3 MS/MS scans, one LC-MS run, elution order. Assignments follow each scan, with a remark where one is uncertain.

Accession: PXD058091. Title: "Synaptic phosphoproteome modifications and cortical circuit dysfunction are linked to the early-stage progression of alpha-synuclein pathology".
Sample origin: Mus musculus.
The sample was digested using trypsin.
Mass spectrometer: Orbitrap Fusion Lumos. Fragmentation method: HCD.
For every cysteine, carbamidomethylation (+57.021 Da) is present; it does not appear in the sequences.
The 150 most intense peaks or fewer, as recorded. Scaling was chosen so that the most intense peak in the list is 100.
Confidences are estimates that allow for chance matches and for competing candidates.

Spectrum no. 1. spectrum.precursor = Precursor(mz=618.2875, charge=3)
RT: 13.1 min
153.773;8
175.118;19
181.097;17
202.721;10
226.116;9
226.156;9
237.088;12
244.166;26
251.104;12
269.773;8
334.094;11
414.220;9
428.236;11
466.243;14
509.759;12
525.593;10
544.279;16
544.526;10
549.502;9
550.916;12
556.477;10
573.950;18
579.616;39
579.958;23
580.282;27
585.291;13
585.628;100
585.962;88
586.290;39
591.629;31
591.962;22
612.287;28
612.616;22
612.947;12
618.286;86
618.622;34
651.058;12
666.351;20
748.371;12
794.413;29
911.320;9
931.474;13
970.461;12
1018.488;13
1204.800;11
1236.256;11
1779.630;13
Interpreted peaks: 175.12 y1, 666.35 y5, 794.41 y6, 931.47 y7, 466.24 y7++, 1018.49 y8, 509.76 y8++, 585.63 precursor-H3PO4+++, 612.29 precursor-H2O+++, 618.29 precursor+++, 585.96 precursor-H3PO4+++ isotope, 612.62 precursor-H2O+++ isotope, 612.95 precursor-H2O+++ 2nd isotope, 618.62 precursor+++ isotope
Putative IDs:
1) RSSLS(ph)SHSHQSQIYR: 0.30
2) RS(ph)SLSSHSHQSQIYR: 0.20
3) RSSLSS(ph)HSHQSQIYR: 0.20
4) RSS(ph)LSSHSHQSQIYR: 0.20
Neutral mass: 1851.841 Da

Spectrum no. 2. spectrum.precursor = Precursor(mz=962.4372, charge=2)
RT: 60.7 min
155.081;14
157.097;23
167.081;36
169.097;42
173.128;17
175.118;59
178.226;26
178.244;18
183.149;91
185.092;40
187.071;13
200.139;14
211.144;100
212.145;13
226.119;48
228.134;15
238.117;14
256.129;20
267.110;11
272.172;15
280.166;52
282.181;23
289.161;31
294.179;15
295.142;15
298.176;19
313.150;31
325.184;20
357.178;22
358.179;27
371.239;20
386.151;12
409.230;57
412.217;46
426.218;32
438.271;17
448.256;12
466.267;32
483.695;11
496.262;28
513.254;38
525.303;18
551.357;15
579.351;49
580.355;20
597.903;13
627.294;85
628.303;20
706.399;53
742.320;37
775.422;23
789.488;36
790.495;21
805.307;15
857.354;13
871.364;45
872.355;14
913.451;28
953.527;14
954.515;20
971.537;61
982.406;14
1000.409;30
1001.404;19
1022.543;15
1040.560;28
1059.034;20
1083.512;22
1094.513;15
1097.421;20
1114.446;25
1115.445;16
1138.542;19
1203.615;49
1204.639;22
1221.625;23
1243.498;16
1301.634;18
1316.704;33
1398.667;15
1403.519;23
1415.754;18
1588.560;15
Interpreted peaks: 175.12 y1, 409.23 y3, 496.26 y4, 706.40 y6, 185.09 b2, 313.15 b3, 412.22 b4, 525.30 b5, 775.42 y7-H3PO4, 971.54 y9-H3PO4, 1138.54 y10-H3PO4, 167.08 b2-H2O, 295.14 b3-H2O, 157.10 a2, 913.45 precursor-H3PO4++, 280.17 int PLS-H2O, 298.18 int PLS, 325.18 int PQV, 438.27 int PQVL
Putative IDs:
1) SPQVLYS(ph)PVS(ph)PLSPHR: 0.90
Theoretical neutral mass: 1922.8693 Da; Share of listed intensity explained: 28%; Bonds covered: 8 of 15; Neutral mass: 1922.860 Da; Residues whose order the peaks leave open: S1-P2, Y6-S10, P11-L12, P14-H15

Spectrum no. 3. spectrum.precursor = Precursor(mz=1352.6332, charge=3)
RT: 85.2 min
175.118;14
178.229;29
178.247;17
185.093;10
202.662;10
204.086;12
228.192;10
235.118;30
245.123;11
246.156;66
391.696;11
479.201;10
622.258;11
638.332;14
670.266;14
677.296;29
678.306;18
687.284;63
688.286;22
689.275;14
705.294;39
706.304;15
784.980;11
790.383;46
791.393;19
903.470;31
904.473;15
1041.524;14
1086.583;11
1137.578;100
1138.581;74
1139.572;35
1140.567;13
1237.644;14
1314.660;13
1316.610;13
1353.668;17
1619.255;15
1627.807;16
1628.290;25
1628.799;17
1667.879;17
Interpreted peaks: 175.12 y1, 246.16 y2, 677.30 y6, 790.38 y7, 903.47 y8, 1137.58 y10, 622.26 b6, 705.29 b7-H2O, 185.09 int PS, 235.12 int PH, 678.31 y6 isotope, 706.30 b7-H2O isotope, 791.39 y7 isotope, 904.47 y8 isotope, 1138.58 y10 isotope
Putative IDs:
1) EPSGNHTPPQLS(ph)PSLSQSTYTTGGSLDVPHIIMQGDAR: 0.20
2) EPSGNHT(ph)PPQLSPSLSQSTYTTGGSLDVPHIIMQGDAR: 0.15
3) something unlisted: 0.65
Neutral mass: 4054.878 Da